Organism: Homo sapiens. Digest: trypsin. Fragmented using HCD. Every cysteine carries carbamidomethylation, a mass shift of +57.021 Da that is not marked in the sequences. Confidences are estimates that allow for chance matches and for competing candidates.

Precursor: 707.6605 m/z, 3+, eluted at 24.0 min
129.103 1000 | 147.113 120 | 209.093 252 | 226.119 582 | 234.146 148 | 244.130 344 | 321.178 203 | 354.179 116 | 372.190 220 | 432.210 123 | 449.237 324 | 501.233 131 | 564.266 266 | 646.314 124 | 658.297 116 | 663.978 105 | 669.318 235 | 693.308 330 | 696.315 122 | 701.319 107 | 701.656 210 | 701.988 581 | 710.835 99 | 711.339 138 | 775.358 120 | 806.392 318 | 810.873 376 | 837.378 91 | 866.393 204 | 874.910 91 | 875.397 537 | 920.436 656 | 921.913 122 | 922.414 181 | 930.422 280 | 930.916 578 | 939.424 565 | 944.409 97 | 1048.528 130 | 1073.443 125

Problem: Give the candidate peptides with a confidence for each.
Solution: DKQQ[Deamidated]AEENEKNLEDQSSK - secure

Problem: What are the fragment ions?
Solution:
y1-H2O: 129.103
y8: 920.436
b2-H2O: 226.119
p-NH3+++: 701.988
y16-NH3++: 930.916
y16++: 939.424
y15++: 875.397
y14++: 810.873
b2: 244.130
y6: 693.308
y4: 449.237
y7: 806.392
y16-H2O++: 930.422
y5: 564.266
y17+++: 669.318
b3: 372.190
p-H2O+++: 701.656
y15-H2O++: 866.393
y3: 321.178
y2: 234.146
y12++ isotope: 711.339
b4: 501.233
y9: 1048.528
b9: 1073.443
y11++: 646.314
y4-NH3: 432.210
y1: 147.113
y13++: 775.358
b3-H2O: 354.179
b11++: 658.297
b6: 701.319
y12++: 710.835